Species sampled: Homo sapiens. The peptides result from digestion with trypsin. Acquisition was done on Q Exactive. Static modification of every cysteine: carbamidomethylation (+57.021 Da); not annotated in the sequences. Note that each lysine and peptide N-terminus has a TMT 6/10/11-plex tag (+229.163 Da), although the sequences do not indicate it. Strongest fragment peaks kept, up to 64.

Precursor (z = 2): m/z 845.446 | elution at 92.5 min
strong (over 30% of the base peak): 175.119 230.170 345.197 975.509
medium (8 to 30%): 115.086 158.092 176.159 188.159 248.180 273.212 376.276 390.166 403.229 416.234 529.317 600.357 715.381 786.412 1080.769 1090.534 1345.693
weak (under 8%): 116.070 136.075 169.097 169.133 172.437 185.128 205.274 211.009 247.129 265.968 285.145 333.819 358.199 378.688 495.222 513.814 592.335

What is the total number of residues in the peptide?
Its length is 14 residues.

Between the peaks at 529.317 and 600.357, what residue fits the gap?
Gap: 71.040 | Match: alanine (A) | Residue mass: 71.037

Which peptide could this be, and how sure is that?
N(+0.98)AIAN(+0.98)ASTLAEVER
Chance of being right: 0.99

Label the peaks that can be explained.
345.20 is b1 | 975.51 is y9 | 175.12 is y1 | 230.17 is cleaved tag | 416.23 is b2 | 1345.69 is y13 | 715.38 is b5 | 403.23 is y3 | 1090.53 is y10 | 529.32 is b3 | 786.41 is b6 | 158.09 is y1-NH3 | 600.36 is b4 | 185.13 is internal AI

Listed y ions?
y1, y3, y9, y10 and y13.

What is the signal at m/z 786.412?
mz=786.412; ion=b6; description=the first 6 residues (NAIANA), charge 1+

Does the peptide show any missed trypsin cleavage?
Count: 0.